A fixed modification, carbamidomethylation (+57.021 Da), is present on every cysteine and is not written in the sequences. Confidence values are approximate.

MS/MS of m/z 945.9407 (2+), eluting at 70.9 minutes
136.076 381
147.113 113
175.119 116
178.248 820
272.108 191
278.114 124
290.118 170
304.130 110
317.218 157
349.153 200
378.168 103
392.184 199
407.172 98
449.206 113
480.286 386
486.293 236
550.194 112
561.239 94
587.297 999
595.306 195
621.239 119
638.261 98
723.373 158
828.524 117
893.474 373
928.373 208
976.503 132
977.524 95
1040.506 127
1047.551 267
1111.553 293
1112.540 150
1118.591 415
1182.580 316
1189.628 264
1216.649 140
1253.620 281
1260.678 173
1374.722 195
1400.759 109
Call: MGTYNAAAAM(ox)GLQDYGIK
Confidence: confident, 99%
PTMs: oxidation on M10; Formula: C81H127N21O27S2; Explained intensity: 53%; Bonds covered: 11 of 17; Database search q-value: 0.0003; Measured neutral mass: 1889.867 Da
Matched peaks: 1118.591 (y11-CH4SO); 480.286 (y4); 136.076 (immonium Y); 893.474 (y8); 1182.580 (y11); 1111.553 (y10); 1253.620 (y12); 1047.551 (y10-CH4SO); 1189.628 (y12-CH4SO); 349.153 (YNA internal); 595.306 (y5); 272.108 (b3-H2O); 290.118 (b3); 723.373 (y6); 317.218 (y3); 1040.506 (y9); 621.239 (b6-NH3); 147.113 (y1); 449.206 (DYGI internal); 550.194 (b5-NH3); 638.261 (b6)

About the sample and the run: The sample under study is from Moorella thermoacetica ATCC 39073. Conditions of this sample: strain: ATCC 39073. Cleavage enzyme: trypsin. For these measurements the instrument was Orbitrap Fusion Lumos and fragmentation was done by HCD.